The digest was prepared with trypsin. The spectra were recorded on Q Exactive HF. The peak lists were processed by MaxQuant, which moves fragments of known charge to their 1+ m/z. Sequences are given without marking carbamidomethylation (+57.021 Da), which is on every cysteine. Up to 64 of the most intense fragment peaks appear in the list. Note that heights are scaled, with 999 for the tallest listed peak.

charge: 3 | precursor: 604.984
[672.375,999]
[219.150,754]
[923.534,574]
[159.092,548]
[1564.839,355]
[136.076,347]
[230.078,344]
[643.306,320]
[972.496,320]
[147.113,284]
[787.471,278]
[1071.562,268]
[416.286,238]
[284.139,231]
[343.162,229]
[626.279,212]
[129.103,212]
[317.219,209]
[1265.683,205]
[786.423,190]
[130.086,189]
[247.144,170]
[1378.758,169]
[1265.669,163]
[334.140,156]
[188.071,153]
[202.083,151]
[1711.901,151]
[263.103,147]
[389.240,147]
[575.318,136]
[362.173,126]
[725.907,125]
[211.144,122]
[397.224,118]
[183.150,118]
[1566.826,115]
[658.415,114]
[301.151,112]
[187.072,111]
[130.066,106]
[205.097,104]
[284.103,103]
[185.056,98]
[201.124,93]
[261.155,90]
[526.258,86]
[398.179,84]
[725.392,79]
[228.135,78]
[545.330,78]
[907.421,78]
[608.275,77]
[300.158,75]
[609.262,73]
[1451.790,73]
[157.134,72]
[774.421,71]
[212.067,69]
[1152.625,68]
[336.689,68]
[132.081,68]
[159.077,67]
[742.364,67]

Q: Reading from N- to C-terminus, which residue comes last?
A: K, that is, lysine.

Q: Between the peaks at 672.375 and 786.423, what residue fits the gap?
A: For a gap of 114.048, the match is asparagine (N), with residue mass 114.043.

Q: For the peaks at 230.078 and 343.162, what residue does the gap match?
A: A gap of 113.084 fits leucine or isoleucine (L/I), residue mass 113.084.

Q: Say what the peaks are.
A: y1-H2O 129.103; y1-NH3 130.086; y1 147.113; imm(W) 159.092; internal-LS 201.124; a2 202.083; b2-H2O 212.067; internal-NL 228.135; b2 230.078; internal-PW 284.139; internal-SNV 301.151; y5^2+ 336.689; b3 343.162; y3 389.240; internal-PWI 397.224; y4 575.318; b6-NH3 626.279; b6 643.306; y5 672.375; y6 786.423; y7 972.496; y8 1071.562; y9-H2O 1152.625; y13-NH3 1566.826

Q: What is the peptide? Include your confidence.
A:
- DNLSNVVVWNPWIEK - confident

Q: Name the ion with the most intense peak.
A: m/z 672.375 is assigned as y5, that is, the last 5 residues (PWIEK), charge 1+.